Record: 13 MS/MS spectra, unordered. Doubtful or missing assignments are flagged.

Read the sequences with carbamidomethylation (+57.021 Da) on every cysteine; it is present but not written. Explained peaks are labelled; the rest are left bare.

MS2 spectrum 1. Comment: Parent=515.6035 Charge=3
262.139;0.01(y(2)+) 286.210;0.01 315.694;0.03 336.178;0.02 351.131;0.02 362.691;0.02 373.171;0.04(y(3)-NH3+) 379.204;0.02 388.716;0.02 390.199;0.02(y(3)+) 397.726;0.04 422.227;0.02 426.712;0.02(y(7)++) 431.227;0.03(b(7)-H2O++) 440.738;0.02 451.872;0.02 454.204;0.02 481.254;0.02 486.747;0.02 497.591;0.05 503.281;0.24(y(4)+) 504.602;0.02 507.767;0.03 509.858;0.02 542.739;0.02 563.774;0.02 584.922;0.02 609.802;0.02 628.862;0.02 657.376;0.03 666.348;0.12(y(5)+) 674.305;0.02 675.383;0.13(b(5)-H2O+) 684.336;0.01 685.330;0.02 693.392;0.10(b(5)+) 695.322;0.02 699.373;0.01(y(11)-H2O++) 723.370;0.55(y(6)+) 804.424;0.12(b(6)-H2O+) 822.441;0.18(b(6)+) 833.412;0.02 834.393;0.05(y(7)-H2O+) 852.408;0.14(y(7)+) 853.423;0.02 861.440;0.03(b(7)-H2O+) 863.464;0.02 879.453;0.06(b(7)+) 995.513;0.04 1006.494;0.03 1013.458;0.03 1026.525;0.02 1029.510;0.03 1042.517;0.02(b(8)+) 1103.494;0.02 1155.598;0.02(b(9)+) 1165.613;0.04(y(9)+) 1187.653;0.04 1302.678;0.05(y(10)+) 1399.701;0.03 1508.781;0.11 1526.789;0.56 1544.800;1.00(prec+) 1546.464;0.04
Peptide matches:
#1 ELHK(hib)VEGYIQDK | probable, 90%
Formula: C69H109N17O23
Calculated mass: 1543.7882 Da
Precursor mass error: +0.3 ppm
From protein: Oxysterol-binding protein-related protein 1 (Osbpl1a, Q91XL9)
Neutral mass: 1543.789 Da

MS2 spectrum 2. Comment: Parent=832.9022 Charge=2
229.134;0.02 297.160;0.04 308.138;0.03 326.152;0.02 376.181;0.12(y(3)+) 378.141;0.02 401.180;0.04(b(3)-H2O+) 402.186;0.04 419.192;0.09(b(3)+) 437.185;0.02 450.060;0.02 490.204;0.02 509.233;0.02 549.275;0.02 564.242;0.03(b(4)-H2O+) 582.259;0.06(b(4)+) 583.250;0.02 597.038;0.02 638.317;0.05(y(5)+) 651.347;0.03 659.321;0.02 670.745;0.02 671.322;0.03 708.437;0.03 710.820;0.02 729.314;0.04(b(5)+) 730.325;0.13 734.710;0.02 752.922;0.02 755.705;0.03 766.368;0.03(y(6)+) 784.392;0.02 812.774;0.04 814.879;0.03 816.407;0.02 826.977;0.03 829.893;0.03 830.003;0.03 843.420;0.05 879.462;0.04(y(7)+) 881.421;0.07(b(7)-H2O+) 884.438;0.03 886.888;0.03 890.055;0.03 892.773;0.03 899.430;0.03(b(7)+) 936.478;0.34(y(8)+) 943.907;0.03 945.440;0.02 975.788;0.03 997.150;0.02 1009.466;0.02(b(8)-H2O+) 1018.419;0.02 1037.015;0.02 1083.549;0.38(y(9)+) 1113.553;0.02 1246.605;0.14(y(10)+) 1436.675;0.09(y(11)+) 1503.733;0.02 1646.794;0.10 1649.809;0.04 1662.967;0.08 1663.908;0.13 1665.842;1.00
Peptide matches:
#1 EVW(kyn)YFGLQYVDNK | probable, 90%
Formula: C79H109N17O23
Calculated mass: 1663.7882 Da
Precursor mass error: +1.0 ppm
From protein: Ezrin (Ezr, P26040)
Neutral mass: 1663.790 Da

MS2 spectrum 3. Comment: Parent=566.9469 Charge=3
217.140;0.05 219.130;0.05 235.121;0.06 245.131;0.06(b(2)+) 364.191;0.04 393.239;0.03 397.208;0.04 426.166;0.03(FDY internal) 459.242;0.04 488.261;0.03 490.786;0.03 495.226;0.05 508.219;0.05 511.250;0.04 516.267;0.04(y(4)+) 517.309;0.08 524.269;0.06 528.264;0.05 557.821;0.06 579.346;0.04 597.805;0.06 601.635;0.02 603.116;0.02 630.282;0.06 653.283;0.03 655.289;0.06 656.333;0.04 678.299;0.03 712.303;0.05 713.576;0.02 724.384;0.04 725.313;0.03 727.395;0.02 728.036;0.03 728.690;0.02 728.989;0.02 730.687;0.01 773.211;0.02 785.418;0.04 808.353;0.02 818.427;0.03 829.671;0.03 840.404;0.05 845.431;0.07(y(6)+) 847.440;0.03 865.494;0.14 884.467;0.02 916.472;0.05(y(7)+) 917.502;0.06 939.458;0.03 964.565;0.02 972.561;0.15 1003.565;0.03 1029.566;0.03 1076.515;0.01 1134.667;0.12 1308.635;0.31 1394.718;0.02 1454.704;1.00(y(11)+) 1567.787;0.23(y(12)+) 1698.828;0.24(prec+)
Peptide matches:
#1 MLFDYLADK(hib)HGFR | probable, 90%
Formula: C79H115N19O21S
Calculated mass: 1697.8236 Da
Precursor mass error: -2.8 ppm
From protein: Eukaryotic translation initiation factor 3 subunit E (Eif3e, P60229)
Neutral mass: 1697.819 Da

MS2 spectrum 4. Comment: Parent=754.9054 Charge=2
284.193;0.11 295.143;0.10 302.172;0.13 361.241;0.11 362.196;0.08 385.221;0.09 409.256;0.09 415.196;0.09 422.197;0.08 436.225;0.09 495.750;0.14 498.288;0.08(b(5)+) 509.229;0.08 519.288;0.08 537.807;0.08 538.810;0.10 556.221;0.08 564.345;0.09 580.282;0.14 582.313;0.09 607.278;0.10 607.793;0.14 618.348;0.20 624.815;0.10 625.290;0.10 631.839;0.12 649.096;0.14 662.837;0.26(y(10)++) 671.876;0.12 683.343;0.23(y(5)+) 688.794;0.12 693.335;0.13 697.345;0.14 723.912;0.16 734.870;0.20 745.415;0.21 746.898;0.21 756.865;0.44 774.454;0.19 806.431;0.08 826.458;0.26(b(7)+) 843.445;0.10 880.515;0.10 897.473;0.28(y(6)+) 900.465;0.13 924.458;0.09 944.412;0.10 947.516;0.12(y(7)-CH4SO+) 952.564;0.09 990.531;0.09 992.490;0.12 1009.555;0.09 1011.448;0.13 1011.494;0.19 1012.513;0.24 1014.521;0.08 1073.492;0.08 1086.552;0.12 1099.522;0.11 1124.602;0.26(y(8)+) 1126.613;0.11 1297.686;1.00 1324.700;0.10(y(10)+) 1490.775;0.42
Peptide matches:
#1 LAAELNK(hib)FM(ox)LEK | possible, 40%
#2 anything else | possible, 60%
Neutral mass: 1507.796 Da

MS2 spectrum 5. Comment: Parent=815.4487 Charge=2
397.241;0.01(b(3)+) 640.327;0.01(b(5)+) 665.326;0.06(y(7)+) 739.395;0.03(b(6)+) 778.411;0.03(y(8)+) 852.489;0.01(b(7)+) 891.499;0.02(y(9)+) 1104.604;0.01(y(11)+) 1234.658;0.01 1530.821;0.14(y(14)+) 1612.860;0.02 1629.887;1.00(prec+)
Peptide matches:
#1 VPK(lac)ENVLIGEGAGFK | likely, 70%
#2 anything else | unlikely, 30%
Neutral mass: 1628.883 Da

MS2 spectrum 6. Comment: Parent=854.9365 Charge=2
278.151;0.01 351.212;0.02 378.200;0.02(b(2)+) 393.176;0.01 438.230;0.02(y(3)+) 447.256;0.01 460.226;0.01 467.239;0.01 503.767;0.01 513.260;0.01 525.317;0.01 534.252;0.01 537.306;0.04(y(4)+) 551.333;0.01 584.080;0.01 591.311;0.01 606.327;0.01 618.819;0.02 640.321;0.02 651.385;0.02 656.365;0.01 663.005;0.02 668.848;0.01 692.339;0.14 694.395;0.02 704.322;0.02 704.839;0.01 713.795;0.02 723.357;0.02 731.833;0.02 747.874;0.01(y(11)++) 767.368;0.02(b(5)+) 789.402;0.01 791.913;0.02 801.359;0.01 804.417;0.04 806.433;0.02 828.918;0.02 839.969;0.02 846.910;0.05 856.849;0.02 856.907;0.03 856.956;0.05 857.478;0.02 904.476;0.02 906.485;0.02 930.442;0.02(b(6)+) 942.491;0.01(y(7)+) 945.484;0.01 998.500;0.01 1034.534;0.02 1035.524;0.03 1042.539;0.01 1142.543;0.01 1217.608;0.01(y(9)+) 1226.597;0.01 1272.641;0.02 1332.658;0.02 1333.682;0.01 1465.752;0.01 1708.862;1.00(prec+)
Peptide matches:
#1 K(hib)YNFQYELVQYK | possible, 40%
#2 anything else | possible, 60%
Neutral mass: 1707.858 Da

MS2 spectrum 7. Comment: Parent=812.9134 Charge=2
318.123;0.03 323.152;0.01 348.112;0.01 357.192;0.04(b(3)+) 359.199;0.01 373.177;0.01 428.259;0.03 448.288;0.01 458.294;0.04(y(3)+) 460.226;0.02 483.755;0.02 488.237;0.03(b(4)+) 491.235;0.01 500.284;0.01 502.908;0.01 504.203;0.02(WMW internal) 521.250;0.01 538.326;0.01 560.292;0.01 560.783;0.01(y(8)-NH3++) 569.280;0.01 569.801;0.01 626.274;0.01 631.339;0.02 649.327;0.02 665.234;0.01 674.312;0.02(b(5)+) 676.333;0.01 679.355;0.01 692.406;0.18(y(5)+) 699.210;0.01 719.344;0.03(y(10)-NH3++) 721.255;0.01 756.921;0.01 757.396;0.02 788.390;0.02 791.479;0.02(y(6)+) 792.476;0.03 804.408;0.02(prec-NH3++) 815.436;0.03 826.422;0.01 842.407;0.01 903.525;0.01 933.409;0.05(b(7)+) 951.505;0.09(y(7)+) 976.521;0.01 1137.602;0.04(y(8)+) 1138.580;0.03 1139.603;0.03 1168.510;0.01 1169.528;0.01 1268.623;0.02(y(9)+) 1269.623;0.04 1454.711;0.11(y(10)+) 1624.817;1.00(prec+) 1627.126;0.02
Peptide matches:
#1 GIWMWCVPHPK(hib)K | likely, 80%
#2 GIWMWCVPHPKK(hib) | unlikely, 10%
#3 anything else | unlikely, 10%
Neutral mass: 1623.812 Da

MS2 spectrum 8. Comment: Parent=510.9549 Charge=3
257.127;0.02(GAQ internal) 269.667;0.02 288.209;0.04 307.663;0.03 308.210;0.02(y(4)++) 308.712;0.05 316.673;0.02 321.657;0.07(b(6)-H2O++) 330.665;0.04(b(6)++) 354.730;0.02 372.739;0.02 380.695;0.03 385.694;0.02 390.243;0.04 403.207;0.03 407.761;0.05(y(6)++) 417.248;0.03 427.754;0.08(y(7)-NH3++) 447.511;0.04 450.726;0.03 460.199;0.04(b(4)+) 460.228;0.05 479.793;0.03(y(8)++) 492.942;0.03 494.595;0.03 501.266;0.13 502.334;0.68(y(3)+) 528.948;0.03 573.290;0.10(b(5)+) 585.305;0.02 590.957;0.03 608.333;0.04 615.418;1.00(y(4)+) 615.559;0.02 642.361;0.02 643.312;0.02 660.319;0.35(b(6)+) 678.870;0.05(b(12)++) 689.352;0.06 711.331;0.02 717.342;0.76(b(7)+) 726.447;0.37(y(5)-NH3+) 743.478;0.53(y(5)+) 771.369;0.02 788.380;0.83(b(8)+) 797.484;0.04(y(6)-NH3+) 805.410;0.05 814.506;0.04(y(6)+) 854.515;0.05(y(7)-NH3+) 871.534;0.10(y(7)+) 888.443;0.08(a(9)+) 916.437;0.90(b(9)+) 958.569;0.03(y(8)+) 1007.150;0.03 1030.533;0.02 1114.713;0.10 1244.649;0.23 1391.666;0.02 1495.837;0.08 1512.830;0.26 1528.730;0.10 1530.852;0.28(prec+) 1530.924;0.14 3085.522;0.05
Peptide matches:
#1 KESDLSGAQIK(hib)LR | probable, 90%
Formula: C65H115N19O23
Calculated mass: 1529.8413 Da
Precursor mass error: +1.0 ppm
From protein: Lamin-B1 (Lmnb1, P14733)
Neutral mass: 1529.843 Da

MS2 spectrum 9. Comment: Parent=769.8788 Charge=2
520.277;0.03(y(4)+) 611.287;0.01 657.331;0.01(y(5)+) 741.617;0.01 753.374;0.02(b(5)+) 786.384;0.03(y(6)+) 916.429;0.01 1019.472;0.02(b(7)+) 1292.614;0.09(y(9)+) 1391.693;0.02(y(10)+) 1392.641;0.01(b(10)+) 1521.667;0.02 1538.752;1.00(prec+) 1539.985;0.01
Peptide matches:
#1 FVYK(hib)EEHPFEK | likely, 75%
#2 anything else | unlikely, 25%
Neutral mass: 1537.743 Da

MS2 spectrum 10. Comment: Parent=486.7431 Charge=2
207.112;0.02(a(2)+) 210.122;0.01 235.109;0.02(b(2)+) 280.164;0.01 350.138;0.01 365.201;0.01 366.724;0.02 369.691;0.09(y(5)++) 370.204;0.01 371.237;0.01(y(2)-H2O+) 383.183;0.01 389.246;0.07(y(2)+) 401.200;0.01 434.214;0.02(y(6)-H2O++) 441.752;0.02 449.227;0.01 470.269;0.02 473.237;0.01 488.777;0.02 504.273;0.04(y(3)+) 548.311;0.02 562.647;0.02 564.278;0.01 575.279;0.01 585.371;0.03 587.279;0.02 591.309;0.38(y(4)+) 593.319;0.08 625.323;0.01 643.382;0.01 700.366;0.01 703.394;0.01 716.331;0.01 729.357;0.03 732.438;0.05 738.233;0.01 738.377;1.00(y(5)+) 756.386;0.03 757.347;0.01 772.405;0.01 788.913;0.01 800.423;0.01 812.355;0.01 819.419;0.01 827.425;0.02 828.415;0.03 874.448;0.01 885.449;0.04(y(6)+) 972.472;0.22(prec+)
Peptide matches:
#1 SFFSDK(hib)R | probable, 90%
Formula: C44H65N11O14
Calculated mass: 971.4712 Da
Precursor mass error: +0.4 ppm
From protein: Transmembrane emp24 domain-containing protein 7 (Tmed7, D3YZZ5)
Neutral mass: 971.472 Da

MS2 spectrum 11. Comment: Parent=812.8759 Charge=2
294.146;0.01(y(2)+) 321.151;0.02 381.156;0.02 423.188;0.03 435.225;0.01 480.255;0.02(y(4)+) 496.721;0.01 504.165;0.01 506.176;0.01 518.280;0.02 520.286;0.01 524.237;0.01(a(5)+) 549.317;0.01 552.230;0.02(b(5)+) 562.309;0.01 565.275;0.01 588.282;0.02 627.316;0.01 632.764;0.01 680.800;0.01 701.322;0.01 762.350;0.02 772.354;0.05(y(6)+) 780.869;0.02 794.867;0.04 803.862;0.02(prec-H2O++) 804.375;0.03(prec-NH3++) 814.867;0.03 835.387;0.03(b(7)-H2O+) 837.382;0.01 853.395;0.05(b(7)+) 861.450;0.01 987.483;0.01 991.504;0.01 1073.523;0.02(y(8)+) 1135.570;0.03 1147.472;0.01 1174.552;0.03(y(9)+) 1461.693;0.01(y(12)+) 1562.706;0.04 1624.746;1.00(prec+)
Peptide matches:
#1 YTDATSK(hib)YESVM(ox)K | probable, 90%
Formula: C70H109N15O27S
Calculated mass: 1623.7338 Da
Precursor mass error: +2.1 ppm
From protein: DnaJ homolog subfamily C member 3 (Dnajc3, Q91YW3)
Neutral mass: 1623.737 Da

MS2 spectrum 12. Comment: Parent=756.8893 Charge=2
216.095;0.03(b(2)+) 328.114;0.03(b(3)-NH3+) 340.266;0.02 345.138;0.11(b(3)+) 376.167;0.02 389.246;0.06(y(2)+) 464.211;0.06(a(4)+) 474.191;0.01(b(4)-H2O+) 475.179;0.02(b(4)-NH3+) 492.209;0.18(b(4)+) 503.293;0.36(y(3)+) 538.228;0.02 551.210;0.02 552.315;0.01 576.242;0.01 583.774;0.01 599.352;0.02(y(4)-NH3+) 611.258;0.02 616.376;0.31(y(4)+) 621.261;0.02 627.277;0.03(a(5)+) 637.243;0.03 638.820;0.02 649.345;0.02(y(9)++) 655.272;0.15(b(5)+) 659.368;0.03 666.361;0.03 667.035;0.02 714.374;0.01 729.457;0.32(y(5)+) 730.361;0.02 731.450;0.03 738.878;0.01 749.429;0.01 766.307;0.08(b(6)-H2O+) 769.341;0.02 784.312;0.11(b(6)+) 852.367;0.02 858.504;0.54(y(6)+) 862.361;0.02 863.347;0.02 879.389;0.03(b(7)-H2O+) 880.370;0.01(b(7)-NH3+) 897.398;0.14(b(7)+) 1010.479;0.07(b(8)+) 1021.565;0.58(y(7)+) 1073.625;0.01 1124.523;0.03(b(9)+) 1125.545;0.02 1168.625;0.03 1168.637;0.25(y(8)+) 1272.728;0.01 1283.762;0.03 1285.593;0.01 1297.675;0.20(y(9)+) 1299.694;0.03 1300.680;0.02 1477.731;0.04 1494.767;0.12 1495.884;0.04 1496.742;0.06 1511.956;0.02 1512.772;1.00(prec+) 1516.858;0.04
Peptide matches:
#1 SQEFYELLNK(hib)R | probable, 90%
Formula: C68H105N17O22
Calculated mass: 1511.7620 Da
Precursor mass error: +1.3 ppm
From protein: Iodotyrosine deiodinase 1 (Iyd, Q9DCX8)
Neutral mass: 1511.764 Da

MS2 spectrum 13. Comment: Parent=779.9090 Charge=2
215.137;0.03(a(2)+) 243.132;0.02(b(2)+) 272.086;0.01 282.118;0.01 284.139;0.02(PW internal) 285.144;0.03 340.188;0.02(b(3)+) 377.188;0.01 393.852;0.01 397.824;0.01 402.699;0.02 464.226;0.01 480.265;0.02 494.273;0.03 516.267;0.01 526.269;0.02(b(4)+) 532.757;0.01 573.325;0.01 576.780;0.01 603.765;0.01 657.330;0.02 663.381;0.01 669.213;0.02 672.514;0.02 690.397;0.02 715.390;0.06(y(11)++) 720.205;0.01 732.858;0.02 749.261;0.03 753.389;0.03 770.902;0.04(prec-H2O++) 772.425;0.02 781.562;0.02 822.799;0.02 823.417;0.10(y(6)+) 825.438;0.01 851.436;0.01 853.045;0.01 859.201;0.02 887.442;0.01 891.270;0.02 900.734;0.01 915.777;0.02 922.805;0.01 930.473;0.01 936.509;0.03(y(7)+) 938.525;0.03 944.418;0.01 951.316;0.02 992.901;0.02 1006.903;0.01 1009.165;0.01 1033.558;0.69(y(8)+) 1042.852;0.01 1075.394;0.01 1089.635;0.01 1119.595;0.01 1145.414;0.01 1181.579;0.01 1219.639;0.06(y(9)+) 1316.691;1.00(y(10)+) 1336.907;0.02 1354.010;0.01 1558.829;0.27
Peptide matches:
#1 ELPWPLAFEKDK(hib) | possible, 60%
#2 ELPWPLAFEK(hib)DK | unlikely, 25%
#3 anything else | unlikely, 15%
Neutral mass: 1557.803 Da

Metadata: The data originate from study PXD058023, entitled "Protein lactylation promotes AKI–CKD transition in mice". The sample was taken from Mus musculus. Enzyme: trypsin. MS used: timsTOF Pro. Note that fragments of known charge are reported as if singly charged.